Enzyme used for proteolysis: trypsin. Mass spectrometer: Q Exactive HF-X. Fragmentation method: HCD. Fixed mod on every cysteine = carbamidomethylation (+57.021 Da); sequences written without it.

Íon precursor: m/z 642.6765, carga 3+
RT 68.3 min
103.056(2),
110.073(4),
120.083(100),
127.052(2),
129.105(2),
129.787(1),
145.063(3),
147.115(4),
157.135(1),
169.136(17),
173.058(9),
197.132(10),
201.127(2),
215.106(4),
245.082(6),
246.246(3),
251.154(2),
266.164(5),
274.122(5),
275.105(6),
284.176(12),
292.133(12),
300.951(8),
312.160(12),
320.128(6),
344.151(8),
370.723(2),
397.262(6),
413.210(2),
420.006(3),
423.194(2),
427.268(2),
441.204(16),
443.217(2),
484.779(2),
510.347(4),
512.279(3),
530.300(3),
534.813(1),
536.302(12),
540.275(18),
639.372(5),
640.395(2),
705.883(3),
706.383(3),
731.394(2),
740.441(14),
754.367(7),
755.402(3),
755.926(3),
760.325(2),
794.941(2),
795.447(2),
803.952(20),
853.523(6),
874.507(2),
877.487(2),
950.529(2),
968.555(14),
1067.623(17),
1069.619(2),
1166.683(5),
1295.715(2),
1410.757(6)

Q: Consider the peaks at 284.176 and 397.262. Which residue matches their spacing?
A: The spacing comes out at 113.086. That corresponds to leucine or isoleucine (L/I), residue mass 113.084.

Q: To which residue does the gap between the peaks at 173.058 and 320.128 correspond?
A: The spacing of 147.070 matches phenylalanine (F), whose residue mass is 147.068.

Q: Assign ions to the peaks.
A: imm(H) (110.073); imm(F) (120.083); y(1)-H2O (129.105); a(2) (145.063); y(1) (147.115); internal-PV-CO (169.136); b(2) (173.058); internal-PV (197.132); internal-VD (215.106); internal-DE (245.082); internal-LH (251.154); y(2)-H2O (266.164); y(2) (284.176); a(3) (292.133); internal-PVD (312.160); b(3) (320.128); internal-VDE (344.151); y(6)²⁺ (370.723); y(3) (397.262); y(7)²⁺ (427.268); internal-PVDE (441.204); internal-VDEV (443.217); y(8)²⁺ (484.779); y(4) (510.347); y(14)³⁺ (536.302); internal-PVDEV (540.275); y(11)-H2O²⁺ (639.372); y(12)²⁺ (705.883); y(12)²⁺ M+1 (706.383); y(6) (740.441); b(7) (760.325); y(14)-H2O²⁺ (794.941); y(14)-NH3²⁺ (795.447); y(14)²⁺ (803.952); y(7) (853.523); y(15)²⁺ (877.487); y(8)-H2O (950.529); y(8) (968.555); y(9) (1067.623); y(10) (1166.683); y(11) (1295.715); y(12) (1410.757)

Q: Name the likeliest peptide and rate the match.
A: N[Deamidated]GFPVDEVVDLTEILHK
Assignment confidence: very high, 98%
Could also be: none close